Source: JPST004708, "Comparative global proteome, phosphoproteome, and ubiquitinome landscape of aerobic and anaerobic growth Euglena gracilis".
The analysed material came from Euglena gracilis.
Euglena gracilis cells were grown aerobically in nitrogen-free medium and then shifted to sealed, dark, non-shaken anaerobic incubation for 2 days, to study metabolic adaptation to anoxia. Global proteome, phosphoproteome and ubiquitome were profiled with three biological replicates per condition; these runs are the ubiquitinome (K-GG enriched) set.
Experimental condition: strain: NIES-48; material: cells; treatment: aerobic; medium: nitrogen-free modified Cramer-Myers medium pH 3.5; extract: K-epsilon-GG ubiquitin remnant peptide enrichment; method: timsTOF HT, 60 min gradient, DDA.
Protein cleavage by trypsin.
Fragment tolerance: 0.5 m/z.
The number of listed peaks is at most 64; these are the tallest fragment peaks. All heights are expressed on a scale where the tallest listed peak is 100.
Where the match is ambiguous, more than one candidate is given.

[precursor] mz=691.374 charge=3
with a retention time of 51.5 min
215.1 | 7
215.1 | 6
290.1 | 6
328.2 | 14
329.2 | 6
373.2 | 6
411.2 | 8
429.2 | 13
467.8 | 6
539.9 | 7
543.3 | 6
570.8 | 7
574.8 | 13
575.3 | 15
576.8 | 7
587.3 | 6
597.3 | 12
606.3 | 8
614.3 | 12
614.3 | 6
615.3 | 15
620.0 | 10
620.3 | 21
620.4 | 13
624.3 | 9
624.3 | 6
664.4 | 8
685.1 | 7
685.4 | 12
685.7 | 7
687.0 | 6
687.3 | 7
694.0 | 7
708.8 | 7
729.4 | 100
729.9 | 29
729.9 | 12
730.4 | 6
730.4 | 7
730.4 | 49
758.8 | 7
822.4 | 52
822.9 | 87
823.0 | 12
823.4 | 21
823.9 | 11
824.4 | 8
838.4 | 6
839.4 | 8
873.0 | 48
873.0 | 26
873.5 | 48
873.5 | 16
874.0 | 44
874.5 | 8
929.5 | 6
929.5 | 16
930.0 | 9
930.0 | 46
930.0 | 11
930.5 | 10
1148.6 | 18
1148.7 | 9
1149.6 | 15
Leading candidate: DVLTGEPLVPWSSAFGLKR 0.90
Mods: none
Share of listed intensity explained: 42%
Backbone bonds with an ion: 7 of 18
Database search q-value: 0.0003
Assigned peaks:
215.1 | 7 <b_2>
215.1 | 6 <unknown>
290.1 | 6 <unknown>
328.2 | 14 <b_3>
329.2 | 6 <unknown>
373.2 | 6 <unknown>
411.2 | 8 <b_4-H2O>
429.2 | 13 <b_4>
467.8 | 6 <unknown>
539.9 | 7 <unknown>
543.3 | 6 <unknown>
570.8 | 7 <unknown>
574.8 | 13 <unknown>
575.3 | 15 <y_10++>
576.8 | 7 <unknown>
587.3 | 6 <a_6>
597.3 | 12 <b_6-H2O>
606.3 | 8 <unknown>
614.3 | 12 <unknown>
614.3 | 6 <unknown>
615.3 | 15 <b_6>
620.0 | 10 <y_17+++>
620.3 | 21 <y_5>
620.4 | 13 <unknown>
624.3 | 9 <y_11++>
624.3 | 6 <unknown>
664.4 | 8 <unknown>
685.1 | 7 <unknown>
685.4 | 12 <precursor-H2O+++>
685.7 | 7 <unknown>
687.0 | 6 <unknown>
687.3 | 7 <unknown>
694.0 | 7 <unknown>
708.8 | 7 <unknown>
729.4 | 100 <y_13++>
729.9 | 29 <unknown>
729.9 | 12 <unknown>
730.4 | 6 <unknown>
730.4 | 7 <unknown>
730.4 | 49 <unknown>
758.8 | 7 <unknown>
822.4 | 52 <unknown>
822.9 | 87 <y_15++>
823.0 | 12 <unknown>
823.4 | 21 <unknown>
823.9 | 11 <unknown>
824.4 | 8 <unknown>
838.4 | 6 <unknown>
839.4 | 8 <unknown>
873.0 | 48 <unknown>
873.0 | 26 <unknown>
873.5 | 48 <y_16++>
873.5 | 16 <unknown>
874.0 | 44 <unknown>
874.5 | 8 <unknown>
929.5 | 6 <unknown>
929.5 | 16 <unknown>
930.0 | 9 <unknown>
930.0 | 46 <y_17++>
930.0 | 11 <unknown>
930.5 | 10 <unknown>
1148.6 | 18 <y_10>
1148.7 | 9 <unknown>
1149.6 | 15 <unknown>